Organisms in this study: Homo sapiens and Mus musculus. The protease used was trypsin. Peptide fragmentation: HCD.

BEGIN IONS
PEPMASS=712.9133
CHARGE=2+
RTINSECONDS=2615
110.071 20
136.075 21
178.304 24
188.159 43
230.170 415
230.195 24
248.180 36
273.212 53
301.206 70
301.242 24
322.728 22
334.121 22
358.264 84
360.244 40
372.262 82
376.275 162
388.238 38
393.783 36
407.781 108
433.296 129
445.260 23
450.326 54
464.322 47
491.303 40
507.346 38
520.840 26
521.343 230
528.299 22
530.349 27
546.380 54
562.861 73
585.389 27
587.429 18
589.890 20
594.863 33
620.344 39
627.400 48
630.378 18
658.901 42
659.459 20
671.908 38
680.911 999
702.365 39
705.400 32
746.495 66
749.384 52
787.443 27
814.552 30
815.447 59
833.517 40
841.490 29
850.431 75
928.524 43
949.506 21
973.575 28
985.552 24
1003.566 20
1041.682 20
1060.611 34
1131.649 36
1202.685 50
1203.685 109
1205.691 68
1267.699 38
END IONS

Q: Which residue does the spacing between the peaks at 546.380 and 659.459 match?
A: It works out to 113.079, which fits leucine or isoleucine (L/I) (residue mass 113.084).

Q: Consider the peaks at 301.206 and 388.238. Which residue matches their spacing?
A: Gap: 87.032 | Match: serine (S) | Residue mass: 87.032

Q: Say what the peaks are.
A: 376.275 [y1 +K[TMT6plex]], 433.296 [y2 +G], 546.380 [y3 +L], 659.459 [y4 +L], 746.495 [y5 +S], 301.206 [b1 +[TMT6plex]-A], 388.238 [b2 +S], 445.260 [b3 +G], 358.264 [y1-H2O], 1060.611 [y9-CH4SO], 528.299 [b4-CH4SO], 702.365 [b6-CH4SO], 815.447 [b7-CH4SO], 928.524 [b8-CH4SO], 985.552 [b9-CH4SO], 273.212 [a1], 360.244 [a2], 680.911 [prec-CH4SO(2+)], 230.170 [intact tag]

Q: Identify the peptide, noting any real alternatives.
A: [TMT6plex]-ASGM[Oxidation]SSLLGK[TMT6plex] 99%